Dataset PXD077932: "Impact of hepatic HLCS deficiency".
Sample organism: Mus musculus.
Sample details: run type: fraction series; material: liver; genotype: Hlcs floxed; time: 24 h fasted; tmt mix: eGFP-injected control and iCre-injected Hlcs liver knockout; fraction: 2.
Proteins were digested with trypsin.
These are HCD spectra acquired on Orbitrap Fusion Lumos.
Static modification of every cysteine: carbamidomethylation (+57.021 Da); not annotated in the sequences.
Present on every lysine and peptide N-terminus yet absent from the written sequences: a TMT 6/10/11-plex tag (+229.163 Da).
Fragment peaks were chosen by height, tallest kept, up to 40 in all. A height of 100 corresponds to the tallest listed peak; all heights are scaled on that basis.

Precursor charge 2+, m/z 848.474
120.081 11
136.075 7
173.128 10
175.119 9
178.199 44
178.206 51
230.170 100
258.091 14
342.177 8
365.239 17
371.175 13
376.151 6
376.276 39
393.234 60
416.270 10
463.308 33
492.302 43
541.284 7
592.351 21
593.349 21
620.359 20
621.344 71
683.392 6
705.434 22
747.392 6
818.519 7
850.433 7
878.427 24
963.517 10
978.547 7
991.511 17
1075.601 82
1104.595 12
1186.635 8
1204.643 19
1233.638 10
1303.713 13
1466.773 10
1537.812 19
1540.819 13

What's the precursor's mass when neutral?
1694.933 Da, the result of (m/z minus 1.00728) times 2.

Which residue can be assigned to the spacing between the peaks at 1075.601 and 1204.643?
Difference 129.042, in line with glutamate (E) (residue mass 129.043).

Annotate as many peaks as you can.
376.276 = y1 +K, 463.308 = y2 +S, 592.351 = y3 +E, 705.434 = y4 +I, 818.519 = y5 +I, 978.547 = y6 +C, 1075.601 = y7 +P, 1204.643 = y8 +E, 1303.713 = y9 +V, 393.234 = b1 +Y, 492.302 = b2 +V, 621.344 = b3 +E, 878.427 = b5 +PC, 991.511 = b6 +I, 1104.595 = b7 +I, 1233.638 = b8 +E, 1186.635 = y8-H2O, 365.239 = a1, 593.349 = a3, 850.433 = a5, 963.517 = a6, 258.091 = int. PC, 371.175 = int. PCI, 136.075 = imm Y, 230.170 = cleaved tag

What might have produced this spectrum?
YVEPCIIESK - very high, 99%

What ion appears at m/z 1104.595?
The ion at m/z 1104.595 is b7, corresponding to the first 7 residues (YVEPCII), charge 1+.